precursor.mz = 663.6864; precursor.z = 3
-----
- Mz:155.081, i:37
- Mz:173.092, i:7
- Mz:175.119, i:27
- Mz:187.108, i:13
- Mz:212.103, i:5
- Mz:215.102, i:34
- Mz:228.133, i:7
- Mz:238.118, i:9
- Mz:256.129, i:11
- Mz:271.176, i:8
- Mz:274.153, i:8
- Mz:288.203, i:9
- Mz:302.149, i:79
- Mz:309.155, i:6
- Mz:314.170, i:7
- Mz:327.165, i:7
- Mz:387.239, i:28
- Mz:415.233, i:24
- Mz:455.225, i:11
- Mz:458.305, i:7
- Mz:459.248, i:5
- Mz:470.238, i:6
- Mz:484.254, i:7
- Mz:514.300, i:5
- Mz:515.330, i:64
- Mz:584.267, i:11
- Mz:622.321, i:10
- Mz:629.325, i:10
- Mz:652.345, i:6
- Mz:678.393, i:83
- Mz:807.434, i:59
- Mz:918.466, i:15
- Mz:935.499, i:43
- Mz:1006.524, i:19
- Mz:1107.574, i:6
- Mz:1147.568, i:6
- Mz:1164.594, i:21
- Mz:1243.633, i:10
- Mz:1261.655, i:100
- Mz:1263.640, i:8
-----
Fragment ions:
  175.119 y1
  288.203 y2
  458.305 y4
  515.330 y5
  678.393 y6
  807.434 y7
  935.499 y8
  1006.524 y9
  1107.574 y10
  1164.594 y11
  1261.655 y12
  215.102 b2
  314.170 b3
  271.176 y2-17
  918.466 y8-17
  459.248 y8-18^2
  1147.568 y11-17
  1243.633 y12-18
  622.321 y12-18^2
  187.108 a2
  155.081 PG internal
  173.092 TA internal
  228.133 GGI internal
  238.118 PGT-18 internal
  256.129 PGT internal
  302.149 PGF internal
  327.165 PGTA internal
  415.233 PGFL internal
  455.225 PGTAQ internal
  584.267 PGTAQE internal
Putative peptide: VDVPGFLPGTAQEYGGIIR
ID confidence: firm, 99%
PTMs: none | Chemical formula: C91H141N23O27 | Precursor mass error: +0.3 ppm | Matched intensity: 89% | Backbone bonds with an ion: 13 of 18 | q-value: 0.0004 | Protein: Propionyl-CoA carboxylase beta chain, mitochondrial (PCCB, P05166) | Protein positions: 392-410 | Organism: Homo sapiens | Measured neutral mass: 1988.037 Da

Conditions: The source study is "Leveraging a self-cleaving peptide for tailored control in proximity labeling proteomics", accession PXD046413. The sample derives from Homo sapiens. Sample details: material: cells; extract: streptavidin pull-down of biotinylated proteins. Proteins were proteolysed with trypsin. The data come from Q Exactive HF. The software merged each recognised isotope cluster into one peak at charge 1.